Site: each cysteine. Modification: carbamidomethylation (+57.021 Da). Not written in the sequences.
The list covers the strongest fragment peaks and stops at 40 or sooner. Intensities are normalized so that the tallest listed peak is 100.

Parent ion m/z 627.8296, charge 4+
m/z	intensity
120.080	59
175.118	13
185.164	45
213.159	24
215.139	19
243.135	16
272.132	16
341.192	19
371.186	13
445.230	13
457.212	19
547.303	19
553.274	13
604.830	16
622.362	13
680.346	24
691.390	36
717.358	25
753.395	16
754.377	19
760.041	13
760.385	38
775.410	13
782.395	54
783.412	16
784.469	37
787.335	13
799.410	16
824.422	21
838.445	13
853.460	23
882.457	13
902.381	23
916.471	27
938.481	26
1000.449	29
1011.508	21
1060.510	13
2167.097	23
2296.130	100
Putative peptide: LVEQFNIDANRDRVSVVQYSR
ID confidence: 85%
Close rivals: VVEQFNIEANRDRVSVVQYSR, 5%
The fragments do not clearly separate these candidates.
Formula: C108H174N34O35; Theoretical neutral mass: 2507.2881 Da; Error: +0.5 ppm; Explained intensity: 45%; Neutral mass: 2507.289 Da
Fragment matches (first sequence): imm F (120.08), y1 (175.12), a2 (185.16), b2 (213.16), int. RD (272.13), int. DANR (457.21), y9++ (547.30), y4 (553.27), y10++ (604.83), y17+++ (680.35), y13++ (775.41), y14-NH3++ (824.42), y7 (838.45), y17-NH3++ (1011.51), y18 (2167.10), y19 (2296.13)

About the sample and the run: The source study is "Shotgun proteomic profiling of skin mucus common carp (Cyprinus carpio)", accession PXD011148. The sample was taken from Cyprinus carpio. Mucus solubilized in urea/thiourea/CHAPS lysis buffer, sonicated; 1D SDS-PAGE, silver staining, in-gel trypsin digestion; nano-LC on a 25 cm PepMap C18 column, TripleTOF 5600+ with IDA library runs and SWATH quantification. Conditions of this sample: material: skin mucus; treatment: non-exposed control; group: non-exposed control. Protein cleavage by trypsin. Data were collected on TripleTOF 5600.